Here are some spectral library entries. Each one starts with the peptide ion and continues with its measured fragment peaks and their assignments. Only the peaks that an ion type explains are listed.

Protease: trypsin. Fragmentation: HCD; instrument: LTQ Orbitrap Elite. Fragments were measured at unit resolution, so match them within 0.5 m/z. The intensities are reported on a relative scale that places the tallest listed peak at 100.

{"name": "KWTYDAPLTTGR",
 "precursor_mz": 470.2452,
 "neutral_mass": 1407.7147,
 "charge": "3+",
 "mzs": [136.07, 175.09, 215.11, 232.21, 297.16, 322.81, 333.22, 358.24, 431.66, 434.29, 435.27, 529.36, 547.36, 548.34, 561.37, 579.26, 626.35, 644.39, 645.38, 676.35, 694.35, 695.28, 747.34, 765.42, 766.40, 975.49],
 "intensities": [24, 8, 6, 7, 6, 44, 19, 5, 8, 100, 24, 11, 51, 13, 5, 8, 8, 41, 13, 5, 34, 16, 10, 55, 21, 5],
 "ann": ["immonium Y", "y1", "y2-17", "y2", "b2-18", "y6(2+)", "y3", "y7(2+)", "b7(2+)", "y4", "y4 iso1", "y5-18", "y5", "y5 iso1", "b4-18", "b4", "y6-18", "y6", "y6 iso1", "b5-18", "b5", "b5 iso1", "b6-18", "b6", "b6 iso1", "b8"]}
Confidence in the match: confident